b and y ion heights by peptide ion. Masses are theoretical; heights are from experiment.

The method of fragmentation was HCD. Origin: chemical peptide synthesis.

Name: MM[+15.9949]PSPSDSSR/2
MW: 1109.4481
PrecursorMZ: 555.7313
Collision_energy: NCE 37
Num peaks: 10
175.12 5 y1
279.08 14 b2
324.65 10 y6^2
349.18 19 y3
416.69 2 y8^2
464.21 2 y4
551.24 4 y5
648.29 26 y6
735.33 9 y7
832.38 100 y8

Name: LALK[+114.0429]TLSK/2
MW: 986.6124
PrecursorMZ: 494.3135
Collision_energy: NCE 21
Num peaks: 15
147.11 16 y1
185.13 55 b2
234.14 22 y2
298.21 10 b3
347.23 5 y3
402.25 75 y6^2
437.77 29 y7^2
448.28 25 y4
540.35 14 b4
641.40 3 b5
690.41 43 y5
754.48 18 b6
803.50 100 y6
841.51 16 b7
874.54 40 y7

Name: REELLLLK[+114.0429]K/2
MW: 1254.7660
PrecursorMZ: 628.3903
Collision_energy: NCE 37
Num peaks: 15
147.11 30 y1
286.15 4 b2
389.25 66 y2
415.19 14 b3
502.33 15 y3
528.28 17 b4
555.34 2 b8^2
615.42 6 y4
641.36 60 b5
728.50 2 y5
754.45 100 b6
841.59 1 y6
867.53 93 b7
1099.67 1 y8
1109.67 19 b8

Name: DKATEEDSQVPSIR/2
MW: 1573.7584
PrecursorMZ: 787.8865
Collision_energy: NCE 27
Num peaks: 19
175.12 15 y1
244.13 25 b2
315.17 25 b3
416.21 10 b4
472.29 100 y4
545.26 10 b5
571.36 15 y5
674.30 5 b6
699.41 5 y6
730.37 25 y13^2
786.45 35 y7
789.33 15 b7
901.47 25 y8
1004.42 5 b9
1030.52 30 y9
1103.49 25 b10
1159.56 25 y10
1260.61 30 y11
1331.64 30 y12

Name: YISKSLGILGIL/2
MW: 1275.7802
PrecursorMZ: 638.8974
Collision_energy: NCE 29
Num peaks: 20
132.10 8 y1
245.19 17 y2
277.15 19 b2
302.21 7 y3
364.19 3 b3
415.29 7 y4
431.76 4 b8^2
488.30 8 b9^2
492.28 2 b4
516.81 21 b10^2
573.35 2 b11^2
579.31 2 b5
692.40 4 b6
749.42 9 b7
862.50 28 b8
913.61 2 y9
975.59 16 b9
1000.64 22 y10
1032.61 100 b10
1145.69 6 b11

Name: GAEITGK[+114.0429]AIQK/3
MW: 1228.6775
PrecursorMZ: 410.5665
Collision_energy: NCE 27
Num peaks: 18
129.07 78 b2
147.11 59 y1
258.11 43 b3
275.17 24 y2
351.22 17 y5^2
371.19 12 b4
379.73 28 y6^2
386.20 9 b7^2
388.26 24 y3
430.25 69 y7^2
459.29 60 y4
472.24 21 b5
486.80 23 y8^2
551.32 7 y9^2
701.43 29 y5
758.45 70 y6
842.44 7 b8
859.50 100 y7

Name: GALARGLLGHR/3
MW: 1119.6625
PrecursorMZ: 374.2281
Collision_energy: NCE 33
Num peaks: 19
129.07 12 b2
156.59 4 y2^2
175.12 43 y1
185.10 3 y3^2
241.65 3 y4^2
242.15 2 b3
312.18 7 y2
369.20 41 y3
404.75 5 y7^2
405.25 2 b9^2
440.27 72 y8^2
469.29 2 b5
482.28 18 y4
496.81 100 y9^2
526.31 6 b6
532.33 4 y10^2
595.37 3 y5
639.39 9 b7
652.39 14 y6

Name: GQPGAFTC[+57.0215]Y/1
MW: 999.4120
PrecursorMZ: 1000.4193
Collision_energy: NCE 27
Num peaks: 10
186.09 2 b2
342.11 7 y2
411.20 4 b5
443.16 5 y3
558.27 8 b6
590.23 5 y4
659.31 6 b7
661.27 2 y5
815.34 100 y7
819.35 3 b8